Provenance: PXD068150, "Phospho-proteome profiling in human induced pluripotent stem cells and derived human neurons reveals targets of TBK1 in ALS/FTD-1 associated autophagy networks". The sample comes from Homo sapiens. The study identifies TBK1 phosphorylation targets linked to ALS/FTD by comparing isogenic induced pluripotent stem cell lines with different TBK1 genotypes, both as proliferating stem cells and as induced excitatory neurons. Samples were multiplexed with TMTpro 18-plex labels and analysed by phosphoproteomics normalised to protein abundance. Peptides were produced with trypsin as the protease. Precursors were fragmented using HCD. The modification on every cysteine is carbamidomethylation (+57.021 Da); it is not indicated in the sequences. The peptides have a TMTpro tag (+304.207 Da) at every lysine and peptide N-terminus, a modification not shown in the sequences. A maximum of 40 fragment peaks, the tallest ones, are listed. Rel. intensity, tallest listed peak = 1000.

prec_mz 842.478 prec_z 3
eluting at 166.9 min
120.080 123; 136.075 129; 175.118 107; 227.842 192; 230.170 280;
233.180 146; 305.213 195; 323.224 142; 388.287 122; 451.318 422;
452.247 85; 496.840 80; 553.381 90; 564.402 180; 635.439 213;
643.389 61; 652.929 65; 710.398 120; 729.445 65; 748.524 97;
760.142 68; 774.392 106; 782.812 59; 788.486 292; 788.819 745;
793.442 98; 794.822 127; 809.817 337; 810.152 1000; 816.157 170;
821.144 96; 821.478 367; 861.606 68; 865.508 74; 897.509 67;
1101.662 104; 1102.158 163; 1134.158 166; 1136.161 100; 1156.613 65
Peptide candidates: {"M[+15.9949]EGAEINKS[+79.9663]LLALK": "probable, 90%"}
Modifications: oxidation on M1 and phosphorylation on S9 | Molecular formula: C90[13C]21H193N20[15N]6O34PS | Explained intensity: 25% | Bonds covered: 6 of 13 | Source protein: Kinesin-like protein KIF2C (KIF2C, Q99661) | Protein positions: 511-524 | Taxon: Homo sapiens | Precursor neutral mass: 2524.412 Da | Order taken from the database: E2-S9
Matched peaks: whole tag at 305.213; y1 at 451.318; b1 at 452.247; y2 at 564.402; y3 at 635.439; y4 at 748.524; b5-CH4SO at 774.392; p-H3PO4+++ at 809.817; p-CH4SO+++ at 821.144; y5 at 861.606